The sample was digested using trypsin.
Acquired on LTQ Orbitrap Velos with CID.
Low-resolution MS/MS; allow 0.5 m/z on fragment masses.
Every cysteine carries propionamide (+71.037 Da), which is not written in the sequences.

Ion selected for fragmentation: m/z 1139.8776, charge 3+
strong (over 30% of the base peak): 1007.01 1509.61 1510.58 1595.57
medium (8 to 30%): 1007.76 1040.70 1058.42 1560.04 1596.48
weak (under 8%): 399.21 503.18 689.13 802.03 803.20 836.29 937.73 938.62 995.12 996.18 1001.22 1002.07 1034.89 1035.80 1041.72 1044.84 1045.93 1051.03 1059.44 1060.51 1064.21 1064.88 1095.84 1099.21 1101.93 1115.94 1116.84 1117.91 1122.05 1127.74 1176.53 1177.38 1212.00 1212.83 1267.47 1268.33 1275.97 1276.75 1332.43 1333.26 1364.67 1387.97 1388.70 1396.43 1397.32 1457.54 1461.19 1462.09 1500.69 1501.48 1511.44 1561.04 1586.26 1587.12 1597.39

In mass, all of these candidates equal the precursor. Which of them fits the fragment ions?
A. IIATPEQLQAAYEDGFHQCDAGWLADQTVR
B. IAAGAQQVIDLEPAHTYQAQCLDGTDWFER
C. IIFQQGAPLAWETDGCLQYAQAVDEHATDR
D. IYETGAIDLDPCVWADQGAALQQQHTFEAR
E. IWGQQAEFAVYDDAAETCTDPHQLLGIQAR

IIATPEQLQAAYEDGFHQCDAGWLADQTVR, candidate A. Count of matched b and y ions: 20 for A, 2 for B, 2 for C, 3 for D and 3 for E.

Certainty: 99%
Annotated peaks:
503.18 y4
1276.75 y22 2+
1333.26 y23 2+
1040.70 y27 3+
1007.01 b18 2+